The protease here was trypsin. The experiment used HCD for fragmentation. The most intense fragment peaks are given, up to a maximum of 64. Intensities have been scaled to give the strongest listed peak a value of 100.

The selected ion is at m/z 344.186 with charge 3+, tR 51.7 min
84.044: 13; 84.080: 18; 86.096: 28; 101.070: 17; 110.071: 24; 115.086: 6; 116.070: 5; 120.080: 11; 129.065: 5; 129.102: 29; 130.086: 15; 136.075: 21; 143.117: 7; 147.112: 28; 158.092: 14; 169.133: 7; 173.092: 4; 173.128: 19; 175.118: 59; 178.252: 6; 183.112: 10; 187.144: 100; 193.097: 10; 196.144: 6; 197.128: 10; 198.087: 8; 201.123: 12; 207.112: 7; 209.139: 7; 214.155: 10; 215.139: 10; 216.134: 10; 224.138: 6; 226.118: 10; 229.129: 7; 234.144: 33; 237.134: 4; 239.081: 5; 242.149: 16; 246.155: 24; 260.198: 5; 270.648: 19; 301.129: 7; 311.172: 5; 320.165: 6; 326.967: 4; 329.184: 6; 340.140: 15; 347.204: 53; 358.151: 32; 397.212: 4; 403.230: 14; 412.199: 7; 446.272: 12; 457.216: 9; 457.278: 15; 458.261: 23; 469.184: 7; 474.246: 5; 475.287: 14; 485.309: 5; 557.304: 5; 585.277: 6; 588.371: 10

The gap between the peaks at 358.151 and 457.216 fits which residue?
With a residue mass of 99.068, valine (V) matches the gap of 99.065.

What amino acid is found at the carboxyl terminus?
Residue: arginine (R).

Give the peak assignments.
175.118 = y1 +R; 246.155 = y2 +A; 347.204 = y3 +T; 446.272 = y4 +V; 358.151 = b3 +GYH; 457.216 = b4 +V; 585.277 = b5 +Q; 158.092 = y1-NH3; 229.129 = y2-NH3; 557.304 = y5-NH3; 340.140 = b3-H2O; 193.097 = a2; 311.172 = internal-QVT-H2O; 329.184 = internal-QVT; 84.044 = imm Q-NH3; 101.070 = imm Q; 110.071 = imm H; 136.075 = imm Y

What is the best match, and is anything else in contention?
#1 GYHVQVTAR (99%)

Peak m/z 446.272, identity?
The peak at m/z 446.272 belongs to y4, i.e. the last 4 residues (VTAR), charge 1+.

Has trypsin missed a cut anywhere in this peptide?
Zero missed sites.

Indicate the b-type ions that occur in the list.
b3, b4 and b5.

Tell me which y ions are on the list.
y1, y2, y3 and y4.